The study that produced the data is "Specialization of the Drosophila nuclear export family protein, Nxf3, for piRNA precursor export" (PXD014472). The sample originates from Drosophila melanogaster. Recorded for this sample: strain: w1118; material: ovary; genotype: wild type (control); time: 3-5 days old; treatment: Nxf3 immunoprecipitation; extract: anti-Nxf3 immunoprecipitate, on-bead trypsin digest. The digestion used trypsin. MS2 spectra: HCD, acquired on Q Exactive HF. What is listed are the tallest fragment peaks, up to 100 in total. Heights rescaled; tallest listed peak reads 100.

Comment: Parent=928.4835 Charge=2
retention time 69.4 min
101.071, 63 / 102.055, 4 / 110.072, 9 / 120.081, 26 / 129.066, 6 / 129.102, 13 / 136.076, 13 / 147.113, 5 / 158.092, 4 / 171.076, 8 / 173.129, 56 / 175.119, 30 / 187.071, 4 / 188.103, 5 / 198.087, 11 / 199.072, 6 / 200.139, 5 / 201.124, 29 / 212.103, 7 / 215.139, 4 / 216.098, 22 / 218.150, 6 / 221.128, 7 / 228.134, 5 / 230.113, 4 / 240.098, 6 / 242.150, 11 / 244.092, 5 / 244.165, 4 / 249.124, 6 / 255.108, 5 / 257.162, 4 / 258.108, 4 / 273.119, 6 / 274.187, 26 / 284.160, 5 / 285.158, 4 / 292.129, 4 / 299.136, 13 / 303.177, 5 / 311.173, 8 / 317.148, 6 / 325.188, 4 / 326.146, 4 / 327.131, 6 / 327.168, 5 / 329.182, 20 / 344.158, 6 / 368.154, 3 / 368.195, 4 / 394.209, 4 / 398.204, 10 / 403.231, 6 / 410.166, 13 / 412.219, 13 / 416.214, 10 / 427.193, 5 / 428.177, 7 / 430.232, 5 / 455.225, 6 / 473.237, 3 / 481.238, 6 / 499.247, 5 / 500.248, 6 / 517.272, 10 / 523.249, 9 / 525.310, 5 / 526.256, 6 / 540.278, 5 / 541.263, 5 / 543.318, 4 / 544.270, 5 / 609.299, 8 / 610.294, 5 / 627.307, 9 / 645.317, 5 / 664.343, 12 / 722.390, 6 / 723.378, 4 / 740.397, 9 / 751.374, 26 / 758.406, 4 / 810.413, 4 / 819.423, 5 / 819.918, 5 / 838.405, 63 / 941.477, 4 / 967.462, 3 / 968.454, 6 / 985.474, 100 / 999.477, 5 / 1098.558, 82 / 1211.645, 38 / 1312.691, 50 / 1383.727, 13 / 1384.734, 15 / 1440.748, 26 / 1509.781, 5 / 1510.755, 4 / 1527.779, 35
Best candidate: SLQSGATLLFSSFNEVR
Match probability: 0.99
Modified residues: none; Formula: C82H130N22O27; Precursor error: +2.6 ppm; Cleavages seen: 15 of 16; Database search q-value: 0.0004; Observed mass: 1854.952 Da; Order not fixed by the main ion series: S1-L2
Peak annotations: y_8 (985.474), y_9 (1098.558), Imm-Q (101.071), y_7 (838.405), a_2 (173.129), y_11 (1312.691), y_10 (1211.645), y_14 (1527.779), y_1 (175.119), b_2 (201.124), y_2 (274.187), y_6 (751.374), Imm-F (120.081), y_13 (1440.748), internal-QS (216.098), b_3 (329.182), y_12 isotope (1384.734), y_12 (1383.727), y_5 (664.343), internal-QS-H2O (198.087), internal-LQ (242.150), b_4 (416.214), y_4 (517.272), b_4-H2O (398.204), b_7-H2O (627.307), b_8-H2O (740.397), b_3-H2O (311.173), internal-GAT-H2O (212.103), internal-GA (129.066), y_3 (403.231), y_4-NH3 (500.248), b_5-H2O (455.225), y_8-NH3 (968.454), internal-QSG (273.119), internal-QSGA (344.158), internal-SGAT (317.148), y_15-NH3 2+ (819.918), b_6 (544.270), y_14-H2O (1509.781), b_7 (645.317), internal-QSG-H2O (255.108), y_15-H2O 2+ (819.423), internal-NE (244.092), internal-QS-CO (188.103), internal-TL (215.139), y_14-NH3 (1510.755), b_8 (758.406), internal-GAT (230.113), Imm-E (102.055), y_1-NH3 (158.092), y_2-NH3 (257.162), b_5 (473.237), y_8-H2O (967.462)